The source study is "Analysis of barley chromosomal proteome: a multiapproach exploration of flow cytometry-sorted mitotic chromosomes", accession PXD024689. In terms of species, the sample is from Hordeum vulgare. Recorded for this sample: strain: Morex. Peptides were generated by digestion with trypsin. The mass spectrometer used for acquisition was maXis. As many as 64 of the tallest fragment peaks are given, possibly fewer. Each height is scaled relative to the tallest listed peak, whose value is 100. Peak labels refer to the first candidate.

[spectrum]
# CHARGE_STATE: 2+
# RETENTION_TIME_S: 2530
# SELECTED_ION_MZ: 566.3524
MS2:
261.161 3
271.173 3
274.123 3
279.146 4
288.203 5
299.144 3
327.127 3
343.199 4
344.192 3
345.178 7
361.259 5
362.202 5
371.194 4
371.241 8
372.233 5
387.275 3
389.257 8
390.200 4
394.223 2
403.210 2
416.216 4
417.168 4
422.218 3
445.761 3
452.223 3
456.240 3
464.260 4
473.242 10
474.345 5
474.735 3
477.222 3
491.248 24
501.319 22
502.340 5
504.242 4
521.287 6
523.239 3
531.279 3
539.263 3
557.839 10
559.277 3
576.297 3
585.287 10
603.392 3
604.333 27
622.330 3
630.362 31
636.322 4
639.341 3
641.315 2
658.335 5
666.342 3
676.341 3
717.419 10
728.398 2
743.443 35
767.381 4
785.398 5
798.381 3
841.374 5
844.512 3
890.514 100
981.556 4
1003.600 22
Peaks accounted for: y2 288.203, y3 387.275, y4 501.319, y5 630.362, y6 743.443, y7 890.514, y7^2 445.761, y8 1003.600, b3 389.257, b4 502.340, y2-17 271.173, b3-18 371.241, b3-17 372.233, b6-17 728.398, a3 361.259, a4 474.345, prec-17^2 557.839, internal IF 261.161
Candidate peptides:
- KIFLENVIR (prob. 99%)
Mods: none
Explained intensity: 55%
Cleavages seen: 7 of 8
Cleavage: one end was not made by the enzyme